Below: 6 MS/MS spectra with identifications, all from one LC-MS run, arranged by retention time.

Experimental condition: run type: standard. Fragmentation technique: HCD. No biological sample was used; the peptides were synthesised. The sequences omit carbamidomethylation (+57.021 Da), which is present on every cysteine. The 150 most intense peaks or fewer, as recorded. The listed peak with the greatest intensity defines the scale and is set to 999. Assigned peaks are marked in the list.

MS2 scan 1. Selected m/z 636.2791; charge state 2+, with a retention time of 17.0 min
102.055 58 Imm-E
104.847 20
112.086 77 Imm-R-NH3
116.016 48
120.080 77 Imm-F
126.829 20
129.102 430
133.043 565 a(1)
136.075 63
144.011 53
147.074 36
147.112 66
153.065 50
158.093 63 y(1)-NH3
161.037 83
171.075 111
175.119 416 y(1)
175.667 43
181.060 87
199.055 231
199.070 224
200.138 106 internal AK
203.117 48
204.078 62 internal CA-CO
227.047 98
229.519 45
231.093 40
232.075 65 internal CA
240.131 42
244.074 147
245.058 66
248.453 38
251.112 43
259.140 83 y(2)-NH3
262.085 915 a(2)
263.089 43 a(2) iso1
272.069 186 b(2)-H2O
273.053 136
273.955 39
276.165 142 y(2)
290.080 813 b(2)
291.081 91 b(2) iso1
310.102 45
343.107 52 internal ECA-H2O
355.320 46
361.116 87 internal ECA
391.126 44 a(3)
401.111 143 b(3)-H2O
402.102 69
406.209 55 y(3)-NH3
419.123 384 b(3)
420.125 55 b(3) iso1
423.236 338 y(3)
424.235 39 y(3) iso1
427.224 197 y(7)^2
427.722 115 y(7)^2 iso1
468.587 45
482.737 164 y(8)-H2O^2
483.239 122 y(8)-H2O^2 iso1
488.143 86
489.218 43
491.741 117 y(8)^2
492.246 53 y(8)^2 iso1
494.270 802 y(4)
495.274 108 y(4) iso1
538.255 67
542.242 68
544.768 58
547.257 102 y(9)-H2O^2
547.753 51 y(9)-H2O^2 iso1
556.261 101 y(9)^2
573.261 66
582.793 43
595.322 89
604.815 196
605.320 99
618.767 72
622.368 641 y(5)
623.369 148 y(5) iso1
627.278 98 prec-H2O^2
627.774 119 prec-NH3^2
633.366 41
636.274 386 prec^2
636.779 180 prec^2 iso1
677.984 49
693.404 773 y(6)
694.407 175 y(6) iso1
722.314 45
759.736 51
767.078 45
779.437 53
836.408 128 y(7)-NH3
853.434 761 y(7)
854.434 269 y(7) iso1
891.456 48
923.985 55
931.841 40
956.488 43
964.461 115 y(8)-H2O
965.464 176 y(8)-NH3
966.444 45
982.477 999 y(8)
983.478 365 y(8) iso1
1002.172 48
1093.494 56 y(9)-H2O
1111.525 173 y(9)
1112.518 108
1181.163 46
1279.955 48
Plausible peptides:
1) CEECAKAFTR 99%
Theoretical neutral mass: 1270.5434 Da
Share of listed intensity explained: 75%
Backbone bonds with an ion: 9 of 9

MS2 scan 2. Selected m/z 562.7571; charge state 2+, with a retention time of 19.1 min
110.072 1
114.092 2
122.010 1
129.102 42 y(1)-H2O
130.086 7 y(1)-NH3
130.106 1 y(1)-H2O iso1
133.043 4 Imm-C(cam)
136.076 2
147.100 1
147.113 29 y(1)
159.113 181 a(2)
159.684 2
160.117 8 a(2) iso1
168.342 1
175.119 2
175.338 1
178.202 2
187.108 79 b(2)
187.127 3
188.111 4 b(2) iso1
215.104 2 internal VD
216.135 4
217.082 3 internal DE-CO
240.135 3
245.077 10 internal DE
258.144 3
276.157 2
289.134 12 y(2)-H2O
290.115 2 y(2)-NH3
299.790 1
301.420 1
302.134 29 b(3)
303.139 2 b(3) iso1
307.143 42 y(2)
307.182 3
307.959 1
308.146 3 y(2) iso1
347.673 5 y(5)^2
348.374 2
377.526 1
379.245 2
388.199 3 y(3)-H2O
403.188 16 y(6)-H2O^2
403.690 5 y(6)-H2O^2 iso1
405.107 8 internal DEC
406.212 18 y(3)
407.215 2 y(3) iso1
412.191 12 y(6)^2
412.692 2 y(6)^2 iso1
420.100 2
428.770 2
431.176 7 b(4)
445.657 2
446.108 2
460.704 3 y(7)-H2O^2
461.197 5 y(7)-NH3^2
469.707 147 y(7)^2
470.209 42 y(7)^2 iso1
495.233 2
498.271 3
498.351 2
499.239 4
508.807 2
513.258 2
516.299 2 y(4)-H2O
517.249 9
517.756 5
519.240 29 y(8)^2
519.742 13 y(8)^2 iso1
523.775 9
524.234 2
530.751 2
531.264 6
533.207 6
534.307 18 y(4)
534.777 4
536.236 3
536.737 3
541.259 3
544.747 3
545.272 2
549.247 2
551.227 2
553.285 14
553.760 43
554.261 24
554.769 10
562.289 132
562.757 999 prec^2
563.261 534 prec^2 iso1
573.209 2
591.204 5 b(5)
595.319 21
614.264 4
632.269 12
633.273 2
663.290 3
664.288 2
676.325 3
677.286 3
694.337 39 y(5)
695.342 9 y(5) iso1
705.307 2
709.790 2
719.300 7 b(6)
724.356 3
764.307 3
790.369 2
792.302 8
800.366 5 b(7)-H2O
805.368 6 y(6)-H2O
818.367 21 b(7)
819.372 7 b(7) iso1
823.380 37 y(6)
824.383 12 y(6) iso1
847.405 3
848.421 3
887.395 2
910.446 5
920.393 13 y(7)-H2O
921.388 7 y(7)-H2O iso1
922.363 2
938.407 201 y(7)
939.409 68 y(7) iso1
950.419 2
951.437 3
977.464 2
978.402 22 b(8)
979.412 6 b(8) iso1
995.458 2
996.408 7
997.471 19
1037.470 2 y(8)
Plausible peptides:
1) SVDECKVCK 99%
Theoretical neutral mass: 1123.5002 Da
Share of listed intensity explained: 86%
Backbone bonds with an ion: 8 of 8

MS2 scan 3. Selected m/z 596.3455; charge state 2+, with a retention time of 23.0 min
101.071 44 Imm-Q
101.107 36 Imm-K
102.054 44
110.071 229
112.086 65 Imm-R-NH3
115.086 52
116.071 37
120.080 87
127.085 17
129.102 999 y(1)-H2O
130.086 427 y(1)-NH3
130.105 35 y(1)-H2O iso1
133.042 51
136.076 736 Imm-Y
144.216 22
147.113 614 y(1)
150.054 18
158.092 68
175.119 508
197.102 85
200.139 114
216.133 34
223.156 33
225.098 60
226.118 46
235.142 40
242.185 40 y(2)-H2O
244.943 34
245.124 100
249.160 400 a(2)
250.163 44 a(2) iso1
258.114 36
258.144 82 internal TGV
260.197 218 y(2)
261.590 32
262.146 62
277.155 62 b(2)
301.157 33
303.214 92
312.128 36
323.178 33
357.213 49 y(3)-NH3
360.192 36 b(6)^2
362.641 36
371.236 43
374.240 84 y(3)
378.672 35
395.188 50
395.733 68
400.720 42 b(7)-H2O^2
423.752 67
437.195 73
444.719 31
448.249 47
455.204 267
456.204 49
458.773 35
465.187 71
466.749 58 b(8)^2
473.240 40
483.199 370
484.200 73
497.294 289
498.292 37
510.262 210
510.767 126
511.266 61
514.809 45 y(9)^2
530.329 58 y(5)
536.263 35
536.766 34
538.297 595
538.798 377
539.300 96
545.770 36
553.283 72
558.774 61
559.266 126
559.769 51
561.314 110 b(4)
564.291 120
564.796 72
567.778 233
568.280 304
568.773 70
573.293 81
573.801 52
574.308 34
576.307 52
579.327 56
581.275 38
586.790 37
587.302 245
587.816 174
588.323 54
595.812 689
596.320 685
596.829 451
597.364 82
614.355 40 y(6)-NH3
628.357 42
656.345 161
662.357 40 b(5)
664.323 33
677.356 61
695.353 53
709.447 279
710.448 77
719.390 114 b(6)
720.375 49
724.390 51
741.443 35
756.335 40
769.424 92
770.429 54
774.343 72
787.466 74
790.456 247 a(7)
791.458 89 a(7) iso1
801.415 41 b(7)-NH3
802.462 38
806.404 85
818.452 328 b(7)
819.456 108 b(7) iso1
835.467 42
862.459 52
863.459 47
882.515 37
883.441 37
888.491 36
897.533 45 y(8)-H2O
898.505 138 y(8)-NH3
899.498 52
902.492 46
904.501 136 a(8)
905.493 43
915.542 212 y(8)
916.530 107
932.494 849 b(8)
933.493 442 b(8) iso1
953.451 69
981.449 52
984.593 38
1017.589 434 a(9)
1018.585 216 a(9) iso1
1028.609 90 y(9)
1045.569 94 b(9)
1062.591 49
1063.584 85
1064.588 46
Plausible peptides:
1) YLQRTGVNLK 99%
Theoretical neutral mass: 1190.6772 Da
Share of listed intensity explained: 41%
Backbone bonds with an ion: 8 of 9

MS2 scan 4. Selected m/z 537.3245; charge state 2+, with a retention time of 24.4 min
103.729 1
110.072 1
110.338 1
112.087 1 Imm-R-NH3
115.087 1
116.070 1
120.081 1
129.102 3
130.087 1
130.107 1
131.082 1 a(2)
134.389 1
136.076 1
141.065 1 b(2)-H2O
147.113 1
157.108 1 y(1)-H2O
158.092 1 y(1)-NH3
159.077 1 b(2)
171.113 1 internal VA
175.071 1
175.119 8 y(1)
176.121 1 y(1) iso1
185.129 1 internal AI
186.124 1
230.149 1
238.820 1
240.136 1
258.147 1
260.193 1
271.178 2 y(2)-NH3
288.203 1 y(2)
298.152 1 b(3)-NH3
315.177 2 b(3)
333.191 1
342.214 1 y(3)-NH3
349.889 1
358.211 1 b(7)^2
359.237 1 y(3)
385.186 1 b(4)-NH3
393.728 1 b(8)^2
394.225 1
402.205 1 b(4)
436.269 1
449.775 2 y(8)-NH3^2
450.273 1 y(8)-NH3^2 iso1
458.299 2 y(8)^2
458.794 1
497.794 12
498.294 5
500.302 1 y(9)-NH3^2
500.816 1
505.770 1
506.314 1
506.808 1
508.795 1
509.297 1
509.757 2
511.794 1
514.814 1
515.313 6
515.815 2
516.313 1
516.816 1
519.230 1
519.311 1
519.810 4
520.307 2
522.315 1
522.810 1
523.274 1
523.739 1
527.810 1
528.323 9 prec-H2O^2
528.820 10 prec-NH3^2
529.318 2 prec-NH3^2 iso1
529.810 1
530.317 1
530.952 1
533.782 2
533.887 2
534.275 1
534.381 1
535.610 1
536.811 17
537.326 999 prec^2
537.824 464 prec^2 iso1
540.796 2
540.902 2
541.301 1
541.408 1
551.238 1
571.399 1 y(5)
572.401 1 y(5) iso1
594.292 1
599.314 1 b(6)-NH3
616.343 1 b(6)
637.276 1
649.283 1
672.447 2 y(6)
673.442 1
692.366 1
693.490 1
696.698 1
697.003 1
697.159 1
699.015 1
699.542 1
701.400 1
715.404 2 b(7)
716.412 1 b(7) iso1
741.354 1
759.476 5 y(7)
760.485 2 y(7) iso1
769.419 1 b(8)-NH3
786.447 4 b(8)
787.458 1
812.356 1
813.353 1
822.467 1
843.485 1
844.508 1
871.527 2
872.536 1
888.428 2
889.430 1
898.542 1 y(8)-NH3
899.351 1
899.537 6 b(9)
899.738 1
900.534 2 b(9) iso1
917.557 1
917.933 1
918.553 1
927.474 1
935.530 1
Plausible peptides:
1) GTRSTLVAIR 99%
Theoretical neutral mass: 1072.6353 Da
Share of listed intensity explained: 94%
Backbone bonds with an ion: 8 of 9

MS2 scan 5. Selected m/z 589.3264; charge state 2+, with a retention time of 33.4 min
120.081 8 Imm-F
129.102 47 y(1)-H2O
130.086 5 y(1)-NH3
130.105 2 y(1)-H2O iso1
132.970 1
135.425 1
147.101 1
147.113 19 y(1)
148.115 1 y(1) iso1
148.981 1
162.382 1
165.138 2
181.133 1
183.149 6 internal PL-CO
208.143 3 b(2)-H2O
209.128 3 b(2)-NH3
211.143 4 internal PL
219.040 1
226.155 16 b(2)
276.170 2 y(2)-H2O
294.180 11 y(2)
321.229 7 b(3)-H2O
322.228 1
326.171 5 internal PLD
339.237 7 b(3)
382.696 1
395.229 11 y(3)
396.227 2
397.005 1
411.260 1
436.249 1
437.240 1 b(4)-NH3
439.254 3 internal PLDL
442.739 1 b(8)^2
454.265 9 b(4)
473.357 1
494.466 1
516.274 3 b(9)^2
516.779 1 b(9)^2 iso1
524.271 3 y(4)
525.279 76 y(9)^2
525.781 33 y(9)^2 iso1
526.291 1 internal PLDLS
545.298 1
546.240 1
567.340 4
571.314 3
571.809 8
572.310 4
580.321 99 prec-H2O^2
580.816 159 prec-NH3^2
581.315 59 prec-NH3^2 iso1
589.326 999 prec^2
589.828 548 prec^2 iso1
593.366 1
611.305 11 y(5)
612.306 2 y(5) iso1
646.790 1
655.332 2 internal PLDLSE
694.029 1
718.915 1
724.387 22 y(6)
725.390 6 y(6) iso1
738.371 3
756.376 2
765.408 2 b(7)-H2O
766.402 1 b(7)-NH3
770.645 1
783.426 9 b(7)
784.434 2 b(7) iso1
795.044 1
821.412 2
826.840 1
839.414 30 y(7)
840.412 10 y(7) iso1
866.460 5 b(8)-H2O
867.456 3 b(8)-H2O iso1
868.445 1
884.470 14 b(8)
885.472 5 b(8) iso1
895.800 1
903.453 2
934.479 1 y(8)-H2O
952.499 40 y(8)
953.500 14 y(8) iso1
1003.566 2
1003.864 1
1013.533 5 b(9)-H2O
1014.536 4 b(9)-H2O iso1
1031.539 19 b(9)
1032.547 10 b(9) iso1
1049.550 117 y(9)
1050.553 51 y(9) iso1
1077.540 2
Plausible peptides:
1) KPLDLSETFK 99%
Theoretical neutral mass: 1176.6390 Da
Share of listed intensity explained: 98%
Backbone bonds with an ion: 9 of 9

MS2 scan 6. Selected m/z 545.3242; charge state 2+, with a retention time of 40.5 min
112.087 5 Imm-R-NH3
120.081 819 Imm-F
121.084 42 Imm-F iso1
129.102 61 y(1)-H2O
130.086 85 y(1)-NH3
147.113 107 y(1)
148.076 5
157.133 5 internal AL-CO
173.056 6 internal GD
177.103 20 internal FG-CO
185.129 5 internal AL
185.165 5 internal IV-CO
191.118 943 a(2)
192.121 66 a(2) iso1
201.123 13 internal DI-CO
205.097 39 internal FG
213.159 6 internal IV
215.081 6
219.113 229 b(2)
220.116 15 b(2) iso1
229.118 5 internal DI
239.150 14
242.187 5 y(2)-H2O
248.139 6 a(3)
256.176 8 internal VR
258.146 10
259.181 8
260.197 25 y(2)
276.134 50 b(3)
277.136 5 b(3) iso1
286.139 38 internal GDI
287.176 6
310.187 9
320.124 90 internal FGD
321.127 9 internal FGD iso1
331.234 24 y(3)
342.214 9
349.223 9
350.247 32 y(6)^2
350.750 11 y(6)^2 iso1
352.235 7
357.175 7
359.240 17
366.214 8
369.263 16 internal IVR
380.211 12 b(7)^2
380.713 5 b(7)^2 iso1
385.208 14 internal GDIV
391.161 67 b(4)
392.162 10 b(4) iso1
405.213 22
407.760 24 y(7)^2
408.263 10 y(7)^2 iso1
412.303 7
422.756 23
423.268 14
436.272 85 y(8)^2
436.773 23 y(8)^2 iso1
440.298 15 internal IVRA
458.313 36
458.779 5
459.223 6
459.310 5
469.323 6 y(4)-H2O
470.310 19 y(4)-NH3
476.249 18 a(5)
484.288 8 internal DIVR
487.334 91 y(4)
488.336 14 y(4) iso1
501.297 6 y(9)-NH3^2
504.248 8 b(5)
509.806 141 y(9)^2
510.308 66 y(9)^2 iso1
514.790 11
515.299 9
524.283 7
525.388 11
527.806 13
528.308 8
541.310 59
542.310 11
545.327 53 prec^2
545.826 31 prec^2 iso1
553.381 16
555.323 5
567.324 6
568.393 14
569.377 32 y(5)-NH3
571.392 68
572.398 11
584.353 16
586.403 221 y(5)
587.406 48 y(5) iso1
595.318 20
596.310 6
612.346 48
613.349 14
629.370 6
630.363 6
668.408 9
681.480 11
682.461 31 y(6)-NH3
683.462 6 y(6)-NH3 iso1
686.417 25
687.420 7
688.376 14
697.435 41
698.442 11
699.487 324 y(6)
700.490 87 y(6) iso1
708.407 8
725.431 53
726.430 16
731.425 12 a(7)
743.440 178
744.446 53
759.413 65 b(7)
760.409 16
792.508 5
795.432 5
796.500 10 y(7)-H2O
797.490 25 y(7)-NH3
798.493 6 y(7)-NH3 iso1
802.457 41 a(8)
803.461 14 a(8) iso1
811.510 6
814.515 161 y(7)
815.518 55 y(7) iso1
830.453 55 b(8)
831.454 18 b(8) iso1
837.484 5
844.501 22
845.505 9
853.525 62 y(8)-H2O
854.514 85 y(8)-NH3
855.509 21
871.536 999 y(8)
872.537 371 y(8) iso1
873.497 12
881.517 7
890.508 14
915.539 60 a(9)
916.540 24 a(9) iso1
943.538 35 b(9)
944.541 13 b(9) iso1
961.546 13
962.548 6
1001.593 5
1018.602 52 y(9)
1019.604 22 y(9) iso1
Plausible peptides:
1) AFGDIVRALK 99%
Theoretical neutral mass: 1088.6342 Da
Share of listed intensity explained: 85%
Backbone bonds with an ion: 9 of 9